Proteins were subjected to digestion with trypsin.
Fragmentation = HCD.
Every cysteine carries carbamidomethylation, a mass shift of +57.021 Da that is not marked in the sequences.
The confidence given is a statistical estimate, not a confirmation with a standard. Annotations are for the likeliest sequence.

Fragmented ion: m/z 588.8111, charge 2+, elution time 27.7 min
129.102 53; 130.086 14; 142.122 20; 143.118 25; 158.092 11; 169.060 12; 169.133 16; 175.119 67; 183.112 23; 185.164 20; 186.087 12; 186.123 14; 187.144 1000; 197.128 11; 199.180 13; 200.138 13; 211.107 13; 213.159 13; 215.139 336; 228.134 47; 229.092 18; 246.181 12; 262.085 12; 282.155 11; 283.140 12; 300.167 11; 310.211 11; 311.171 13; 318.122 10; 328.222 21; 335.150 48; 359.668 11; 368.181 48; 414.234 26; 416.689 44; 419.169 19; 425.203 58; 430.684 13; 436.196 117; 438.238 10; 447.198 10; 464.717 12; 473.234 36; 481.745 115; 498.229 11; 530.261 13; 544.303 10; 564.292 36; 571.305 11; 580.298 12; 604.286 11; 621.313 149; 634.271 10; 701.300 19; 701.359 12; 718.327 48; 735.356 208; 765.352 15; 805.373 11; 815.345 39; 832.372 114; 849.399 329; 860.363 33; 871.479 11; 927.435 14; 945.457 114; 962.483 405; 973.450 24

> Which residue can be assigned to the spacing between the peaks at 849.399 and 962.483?
A difference of 113.084 is observed; it matches leucine or isoleucine (L/I), residue mass 113.084.

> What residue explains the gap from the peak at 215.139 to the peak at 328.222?
A residue mass of 113.084, that of leucine or isoleucine (L/I), matches the observed gap of 113.083.

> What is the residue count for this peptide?
The peptide has 10 residues.

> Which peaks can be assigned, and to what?
158.092 y1-17, 175.119 y1, 186.123 int. GK, 187.144 a2, 197.128 b2-18, 200.138 int. LN-28, 215.139 b2, 228.134 int. LN, 229.092 int. NN, 262.085 int. TC, 300.167 int. NGK, 310.211 b3-18, 318.122 y2-17, 328.222 b3, 335.150 y2, 359.668 y6-17^2+, 368.181 y6^2+, 416.689 y7-17^2+, 419.169 y3-17, 425.203 y7^2+, 436.196 y3, 447.198 int. GKTC, 473.234 y8-17^2+, 481.745 y8^2+, 564.292 y4, 580.298 prec-17^2+, 604.286 y5-17, 621.313 y5, 718.327 y6-17, 735.356 y6, 832.372 y7-17, 849.399 y7, 945.457 y8-17, 962.483 y8

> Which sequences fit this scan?
1) TILNNGKTCR (near certain)

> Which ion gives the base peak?
You are looking at a2 at m/z 187.144, which corresponds to the first 2 residues (TI), charge 1+, minus CO.

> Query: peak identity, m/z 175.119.
That peak, m/z 175.119, is y1: the last residue (R), charge 1+.

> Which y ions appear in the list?
y1, y2, y3, y4, y5, y6, y7 and y8.